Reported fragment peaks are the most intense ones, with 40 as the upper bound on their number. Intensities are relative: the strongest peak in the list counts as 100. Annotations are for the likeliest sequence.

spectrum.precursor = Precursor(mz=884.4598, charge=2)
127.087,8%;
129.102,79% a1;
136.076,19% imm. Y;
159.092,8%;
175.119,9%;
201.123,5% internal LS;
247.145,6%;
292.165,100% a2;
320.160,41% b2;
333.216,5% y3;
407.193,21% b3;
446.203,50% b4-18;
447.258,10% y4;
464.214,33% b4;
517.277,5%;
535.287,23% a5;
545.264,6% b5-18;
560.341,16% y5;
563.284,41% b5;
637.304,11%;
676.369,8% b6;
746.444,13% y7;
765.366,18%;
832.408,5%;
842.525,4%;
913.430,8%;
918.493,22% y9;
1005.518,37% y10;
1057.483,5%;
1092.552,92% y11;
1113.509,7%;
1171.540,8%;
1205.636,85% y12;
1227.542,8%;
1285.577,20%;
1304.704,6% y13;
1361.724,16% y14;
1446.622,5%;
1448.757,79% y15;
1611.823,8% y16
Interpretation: (+57.02)-VYSGVLSSGDSVLNSVK
Chance of being right: 85%
PTMs: carbamidomethylation on the N-terminus
Chemical formula: C76H126N20O28
Monoisotopic mass: 1766.9050 Da
Share of listed intensity explained: 86%
Bonds covered: 12 of 16
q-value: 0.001
From protein: Elongation factor G 1 (fusA, Q9HWD2)
Position in protein: 338-354
Protein's organism: Pseudomonas aeruginosa
Order taken from the database: G9-D10, S11-V12, S15-K17

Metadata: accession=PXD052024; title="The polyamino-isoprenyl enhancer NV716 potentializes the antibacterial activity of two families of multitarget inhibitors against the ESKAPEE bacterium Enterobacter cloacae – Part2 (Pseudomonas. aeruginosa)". Organism of origin: Pseudomonas aeruginosa BWHPSA046. Sample details: strain: PAO1; material: total cell lysate; extract: streptavidin enrichment of desthiobiotin-clicked proteins. The protease here was trypsin. The measurements were made on Q Exactive Plus. Fragment m/z values are singly charged equivalents where a charge could be assigned, and as recorded otherwise.